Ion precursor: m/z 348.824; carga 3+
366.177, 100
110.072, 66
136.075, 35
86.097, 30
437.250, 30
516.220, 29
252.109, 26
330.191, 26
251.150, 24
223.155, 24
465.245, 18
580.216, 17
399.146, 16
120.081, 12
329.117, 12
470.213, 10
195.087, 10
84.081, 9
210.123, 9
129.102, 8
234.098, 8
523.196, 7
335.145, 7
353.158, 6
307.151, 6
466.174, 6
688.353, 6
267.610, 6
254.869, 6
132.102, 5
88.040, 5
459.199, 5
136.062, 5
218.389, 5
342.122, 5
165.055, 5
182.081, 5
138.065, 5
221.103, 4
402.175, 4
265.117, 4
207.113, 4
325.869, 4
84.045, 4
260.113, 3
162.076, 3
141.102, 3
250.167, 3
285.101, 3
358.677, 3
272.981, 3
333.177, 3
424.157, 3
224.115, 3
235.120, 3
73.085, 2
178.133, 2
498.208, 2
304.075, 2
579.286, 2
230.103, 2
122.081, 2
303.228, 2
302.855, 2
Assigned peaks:
- 182.08: y1+ +Y
- 329.12: y2+ +M(+15.99)
- 466.17: y3+ +H
- 523.20: y4+ +G
- 580.22: y5+ +G
- 251.15: b2+ +HI
- 366.18: b3+ +D
- 465.25: b4+ +V
- 579.29: b6+ +GG
- 358.68: b7++ +H
- 265.12: y2-CH4SO+
- 402.18: y3-CH4SO+
- 459.20: y4-CH4SO+
- 516.22: y5-CH4SO+
- 223.16: a2+
- 437.25: a4+
- 195.09: int. GH
- 252.11: int. GGH
- 285.10: int. HM(+15.99)
- 342.12: int. GHM(+15.99)
- 399.15: int. GGHM(+15.99)
- 86.10: L/I immonium
- 88.04: D immonium
- 110.07: H immonium
- 136.08: Y immonium
Suggested sequence: HIDVGGHM(+15.99)Y
Posterior probability: 0.99
Other candidates: none in contention
Calculated mass: 1043.4495 Da | Cleavages seen: 7 of 8 | Measured neutral mass: 1043.450 Da | Stretches of unproven order: H1-I2

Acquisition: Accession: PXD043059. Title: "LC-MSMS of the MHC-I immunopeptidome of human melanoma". Sampled organism(s): Homo sapiens. Digestion protocol: none (no protease). Source instrument: orbitrap.